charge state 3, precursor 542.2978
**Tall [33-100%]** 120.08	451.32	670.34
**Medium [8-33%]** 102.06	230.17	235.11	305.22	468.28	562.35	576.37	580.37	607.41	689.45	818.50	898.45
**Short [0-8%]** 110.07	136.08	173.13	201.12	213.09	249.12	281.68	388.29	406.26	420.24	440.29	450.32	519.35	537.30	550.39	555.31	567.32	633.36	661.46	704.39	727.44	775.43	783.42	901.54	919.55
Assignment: [TMTpro]-YSDLDFEK[TMTpro]
Reliability: secure
Alternative assignments: none found
Modifications: a TMTpro tag on the N-terminus and a TMTpro tag on K8
Elemental formula: C62[13C]14H115N11[15N]4O23
Calculated monoisotopic mass: 1623.8641 Da
Error: +4.6 ppm
Intensity explained: 64%
Backbone bonds with an ion: 7 of 7
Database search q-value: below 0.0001
Assignments: imm(F) 120.08 | y(1) 451.32 | b(3) 670.34 | b(5) 898.45 | y(2) 580.37 | intact tag 305.22 | imm(E) 102.06 | b(1) 468.28 | y(2)-H2O 562.35 | b(2) 555.31 | y(3) 727.44 | b(4) 783.42 | imm(Y) 136.08 | b(2)-H2O 537.30 | y(2)-H2O^2 281.68 | a(1) 440.29

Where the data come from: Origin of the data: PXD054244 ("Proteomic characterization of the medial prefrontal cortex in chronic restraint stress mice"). Sample species: Mus musculus. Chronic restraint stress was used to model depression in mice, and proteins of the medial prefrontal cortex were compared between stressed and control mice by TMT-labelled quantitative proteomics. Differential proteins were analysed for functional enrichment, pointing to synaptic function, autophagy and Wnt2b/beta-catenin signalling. Conditions of this sample: material: medial prefrontal cortex. Proteins were proteolysed with trypsin. Spectra from Orbitrap Fusion Lumos.